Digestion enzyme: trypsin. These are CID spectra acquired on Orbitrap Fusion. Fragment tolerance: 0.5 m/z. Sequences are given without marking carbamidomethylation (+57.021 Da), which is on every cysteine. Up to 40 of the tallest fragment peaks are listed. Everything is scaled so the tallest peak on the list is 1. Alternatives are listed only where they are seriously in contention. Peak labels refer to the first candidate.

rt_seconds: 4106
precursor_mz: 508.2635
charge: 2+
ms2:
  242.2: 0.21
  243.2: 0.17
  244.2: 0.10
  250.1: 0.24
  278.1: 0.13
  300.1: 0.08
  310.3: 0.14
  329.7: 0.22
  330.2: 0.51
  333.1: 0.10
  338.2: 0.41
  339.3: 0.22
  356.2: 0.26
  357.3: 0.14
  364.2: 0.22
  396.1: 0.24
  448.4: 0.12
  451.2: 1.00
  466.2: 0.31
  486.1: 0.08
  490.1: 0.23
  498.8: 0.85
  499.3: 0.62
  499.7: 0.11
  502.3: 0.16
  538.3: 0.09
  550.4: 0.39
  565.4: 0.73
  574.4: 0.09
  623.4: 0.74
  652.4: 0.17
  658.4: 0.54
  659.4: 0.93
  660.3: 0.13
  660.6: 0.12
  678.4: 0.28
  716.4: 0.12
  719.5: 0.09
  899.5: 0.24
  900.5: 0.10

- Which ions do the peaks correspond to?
  364.2 y3 +GCK | 451.2 y4 +S | 550.4 y5 +V | 678.4 y6 +Q | 396.1 y7^2 +I | 338.2 b3 +[-17.0265]-QII | 466.2 b4 +Q | 565.4 b5 +V | 652.4 b6 +S | 448.4 b4-18 | 310.3 a3 | 499.3 precursor-18^2

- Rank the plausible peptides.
  [-17.0265]-QIIQVSGCK
ID confidence: 0.99

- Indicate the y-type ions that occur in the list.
  y3, y4, y5, y6 and y7.

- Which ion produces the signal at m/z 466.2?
  The signal at m/z 466.2 corresponds to b4, namely the first 4 residues (QIIQ), charge 1+.

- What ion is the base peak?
  m/z 451.2: y4, the last 4 residues (SGCK), charge 1+.